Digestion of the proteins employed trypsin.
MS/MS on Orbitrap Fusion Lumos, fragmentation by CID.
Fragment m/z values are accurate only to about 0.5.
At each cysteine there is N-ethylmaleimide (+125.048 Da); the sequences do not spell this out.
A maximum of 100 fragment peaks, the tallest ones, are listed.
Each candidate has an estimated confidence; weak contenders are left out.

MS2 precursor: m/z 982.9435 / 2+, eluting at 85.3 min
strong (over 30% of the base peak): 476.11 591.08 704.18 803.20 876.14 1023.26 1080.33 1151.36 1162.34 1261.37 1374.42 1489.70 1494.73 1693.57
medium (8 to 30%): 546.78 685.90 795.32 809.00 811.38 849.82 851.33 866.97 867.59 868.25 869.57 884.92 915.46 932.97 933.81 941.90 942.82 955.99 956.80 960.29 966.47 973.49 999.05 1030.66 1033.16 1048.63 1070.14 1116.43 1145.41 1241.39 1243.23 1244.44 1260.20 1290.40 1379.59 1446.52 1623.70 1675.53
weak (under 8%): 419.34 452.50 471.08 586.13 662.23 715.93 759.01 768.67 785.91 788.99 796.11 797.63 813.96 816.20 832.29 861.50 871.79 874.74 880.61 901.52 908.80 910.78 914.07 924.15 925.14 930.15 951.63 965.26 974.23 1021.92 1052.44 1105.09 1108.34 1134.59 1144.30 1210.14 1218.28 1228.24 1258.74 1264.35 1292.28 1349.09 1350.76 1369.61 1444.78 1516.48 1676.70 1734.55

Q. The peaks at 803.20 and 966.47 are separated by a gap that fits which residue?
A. The interval measures 163.27 and matches tyrosine (Y), residue mass 163.06.

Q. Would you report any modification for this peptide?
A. No reportable modification.

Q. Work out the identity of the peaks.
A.
- 476.11: y4
- 591.08: y5 +D
- 704.18: y6 +L
- 803.20: y7 +V
- 966.47: y8 +Y
- 1023.26: y9 +G
- 1080.33: y10 +G
- 1151.36: y11 +A
- 1379.59: y12 +C
- 1494.73: y13 +D
- 1623.70: y14 +E
- 876.14: y15^2 +Q
- 471.08: b4
- 586.13: b5 +D
- 999.05: b9
- 1162.34: b10 +Y
- 1261.37: b11 +V
- 1374.42: b12 +L
- 1489.70: b13 +D
- 1693.57: b15 +GF
- 1734.55: y15-NH3
- 868.25: b7-NH3
- 924.15: b8-H2O
- 925.14: b8-NH3
- 1144.30: b10-H2O
- 1145.41: b10-NH3
- 1243.23: b11-H2O
- 1244.44: b11-NH3
- 1675.53: b15-H2O

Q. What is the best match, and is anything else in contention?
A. VNQEDCAGGYVLDGFPR (confidence 99%)

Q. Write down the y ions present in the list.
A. y4, y5, y6, y7, y8, y9, y10, y11, y12, y13, y14 and y15.

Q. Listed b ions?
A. b4, b5, b9, b10, b11, b12, b13 and b15.